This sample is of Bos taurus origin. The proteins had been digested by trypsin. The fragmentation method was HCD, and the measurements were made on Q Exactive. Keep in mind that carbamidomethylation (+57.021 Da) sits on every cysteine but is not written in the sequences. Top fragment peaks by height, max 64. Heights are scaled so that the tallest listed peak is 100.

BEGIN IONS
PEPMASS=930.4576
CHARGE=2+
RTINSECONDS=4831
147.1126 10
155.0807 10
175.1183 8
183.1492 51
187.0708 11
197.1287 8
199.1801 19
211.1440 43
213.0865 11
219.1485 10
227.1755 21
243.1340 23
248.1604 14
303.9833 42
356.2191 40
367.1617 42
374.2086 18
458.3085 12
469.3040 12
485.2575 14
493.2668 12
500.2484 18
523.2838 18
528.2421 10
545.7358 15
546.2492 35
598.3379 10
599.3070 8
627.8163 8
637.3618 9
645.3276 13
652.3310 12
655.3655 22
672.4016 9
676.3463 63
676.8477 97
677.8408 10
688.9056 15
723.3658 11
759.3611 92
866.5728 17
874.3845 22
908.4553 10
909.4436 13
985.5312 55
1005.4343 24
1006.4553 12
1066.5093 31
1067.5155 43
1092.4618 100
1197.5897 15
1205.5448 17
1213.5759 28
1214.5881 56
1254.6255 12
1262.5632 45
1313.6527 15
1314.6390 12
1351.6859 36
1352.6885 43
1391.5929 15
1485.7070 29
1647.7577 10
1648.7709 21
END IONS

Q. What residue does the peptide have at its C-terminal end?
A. Lysine, i.e. K.

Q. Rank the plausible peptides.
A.
- LLELEGISMDPSNENAK, 99%

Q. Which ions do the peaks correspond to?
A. y1+ at 147.1126; y7+ at 759.3611; y8+ at 874.3845; y9+ at 1005.4343; y10+ at 1092.4618; y11+ at 1205.5448; y12+ at 1262.5632; y13+ at 1391.5929; b2+ at 227.1755; b3+ at 356.2191; b4+ at 469.3040; b5+ at 598.3379; b6+ at 655.3655; b6-H2O+ at 637.3618; a2+ at 199.1801; int LELE at 485.2575

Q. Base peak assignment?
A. Identity of m/z 1092.4618: y10+ - the last 10 residues (SMDPSNENAK), charge 1+.